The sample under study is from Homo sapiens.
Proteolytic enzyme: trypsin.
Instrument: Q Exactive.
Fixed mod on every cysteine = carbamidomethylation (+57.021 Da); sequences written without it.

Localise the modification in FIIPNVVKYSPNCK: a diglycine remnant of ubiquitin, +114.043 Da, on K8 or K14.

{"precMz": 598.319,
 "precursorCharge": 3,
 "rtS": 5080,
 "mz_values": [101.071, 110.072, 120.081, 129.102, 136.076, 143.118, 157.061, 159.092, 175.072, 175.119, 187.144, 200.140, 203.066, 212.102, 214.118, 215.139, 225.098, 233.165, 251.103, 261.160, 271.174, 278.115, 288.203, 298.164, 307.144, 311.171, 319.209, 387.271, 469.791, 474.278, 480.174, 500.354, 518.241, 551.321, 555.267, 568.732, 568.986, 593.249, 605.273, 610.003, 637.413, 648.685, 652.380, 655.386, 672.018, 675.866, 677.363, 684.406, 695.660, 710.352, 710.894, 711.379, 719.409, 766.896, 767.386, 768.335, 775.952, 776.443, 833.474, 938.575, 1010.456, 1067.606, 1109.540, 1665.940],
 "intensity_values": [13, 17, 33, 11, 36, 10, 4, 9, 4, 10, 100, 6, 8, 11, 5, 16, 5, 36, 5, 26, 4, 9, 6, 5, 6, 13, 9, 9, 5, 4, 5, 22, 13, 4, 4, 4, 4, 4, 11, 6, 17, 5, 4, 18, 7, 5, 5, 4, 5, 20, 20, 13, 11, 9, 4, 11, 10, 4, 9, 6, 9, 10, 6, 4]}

The answer is K8, corresponding to FIIPNVVK[+114.0429]YSPNCK. y_4 at 518.241, y_5 at 605.273 and y_6 at 768.335 can be matched with the modification on K8, but not with it on K14.

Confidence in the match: 99%
Peak identities:
307.144  y_2
518.241  y_4
605.273  y_5
768.335  y_6
1109.540  y_8
555.267  y_8++
710.352  y_11++
766.896  y_12++
261.160  b_2
684.406  b_6
129.102  y_1-H2O
233.165  a_2
311.171  internal PNV
652.380  internal PNVVK[+114.0429]
120.081  imm. F
136.076  imm. Y